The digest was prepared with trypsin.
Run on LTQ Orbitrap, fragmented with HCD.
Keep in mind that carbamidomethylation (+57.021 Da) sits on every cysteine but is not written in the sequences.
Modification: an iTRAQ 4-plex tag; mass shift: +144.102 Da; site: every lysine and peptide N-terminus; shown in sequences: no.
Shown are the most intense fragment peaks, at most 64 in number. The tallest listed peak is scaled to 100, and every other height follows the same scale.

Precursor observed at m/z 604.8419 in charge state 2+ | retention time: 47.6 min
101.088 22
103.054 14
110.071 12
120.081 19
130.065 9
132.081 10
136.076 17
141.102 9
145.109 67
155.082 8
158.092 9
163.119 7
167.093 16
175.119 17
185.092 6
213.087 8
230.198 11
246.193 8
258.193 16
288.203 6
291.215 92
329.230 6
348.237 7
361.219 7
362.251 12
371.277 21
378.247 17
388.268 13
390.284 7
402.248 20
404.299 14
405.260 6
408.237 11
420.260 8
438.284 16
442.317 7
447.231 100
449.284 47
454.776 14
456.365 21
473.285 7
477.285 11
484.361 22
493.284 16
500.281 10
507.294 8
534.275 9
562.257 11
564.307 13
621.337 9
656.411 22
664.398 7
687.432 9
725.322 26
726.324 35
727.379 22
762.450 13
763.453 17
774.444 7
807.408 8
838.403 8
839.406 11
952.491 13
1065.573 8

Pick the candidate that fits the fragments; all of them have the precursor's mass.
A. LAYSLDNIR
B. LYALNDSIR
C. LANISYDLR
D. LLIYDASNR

Option D, LLIYDASNR. Per candidate, the matched b and y ions number 5 for A, 3 for B, 4 for C and 9 for D.

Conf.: almost certain, 99%
Peaks accounted for: y1 +R (175.119) | y4 +ASN (447.231) | y5 +D (562.257) | y6 +Y (725.322) | y7 +I (838.403) | b1 +L (258.193) | b2 +L (371.277) | b3 +I (484.361) | b5 +YD (762.450) | y1-NH3 (158.092) | a1 (230.198) | a3 (456.365) | immonium Y (136.076) | intact tag (145.109)